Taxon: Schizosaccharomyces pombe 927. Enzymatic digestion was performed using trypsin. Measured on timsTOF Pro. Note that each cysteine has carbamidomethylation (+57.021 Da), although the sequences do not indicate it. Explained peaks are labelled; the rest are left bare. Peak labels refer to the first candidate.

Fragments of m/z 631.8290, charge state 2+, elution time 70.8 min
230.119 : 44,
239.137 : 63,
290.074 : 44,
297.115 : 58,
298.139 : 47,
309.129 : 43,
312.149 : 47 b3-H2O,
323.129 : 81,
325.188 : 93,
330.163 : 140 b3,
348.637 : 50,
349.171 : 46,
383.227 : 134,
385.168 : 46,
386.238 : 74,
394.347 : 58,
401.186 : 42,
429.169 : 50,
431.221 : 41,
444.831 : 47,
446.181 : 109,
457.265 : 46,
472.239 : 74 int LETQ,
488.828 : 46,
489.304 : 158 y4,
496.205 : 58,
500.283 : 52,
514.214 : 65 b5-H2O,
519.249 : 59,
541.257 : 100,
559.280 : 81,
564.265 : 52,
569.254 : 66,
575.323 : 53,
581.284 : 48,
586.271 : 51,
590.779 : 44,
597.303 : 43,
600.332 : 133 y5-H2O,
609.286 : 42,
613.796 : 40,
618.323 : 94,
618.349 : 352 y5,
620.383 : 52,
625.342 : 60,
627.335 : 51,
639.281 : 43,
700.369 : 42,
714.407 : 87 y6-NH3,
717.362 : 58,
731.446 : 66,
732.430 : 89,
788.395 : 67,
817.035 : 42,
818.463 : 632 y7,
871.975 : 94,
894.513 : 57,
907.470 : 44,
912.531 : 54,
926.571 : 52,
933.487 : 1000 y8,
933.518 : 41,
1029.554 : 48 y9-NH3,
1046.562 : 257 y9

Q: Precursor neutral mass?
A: (m/z − 1.00728) × 2 = 1261.643 Da.

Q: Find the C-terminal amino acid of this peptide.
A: Lysine, symbol K.

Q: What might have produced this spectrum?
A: {"DTLDSLETQLK": "secure, 99%"}

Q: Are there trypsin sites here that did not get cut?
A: Missed cleavages: none.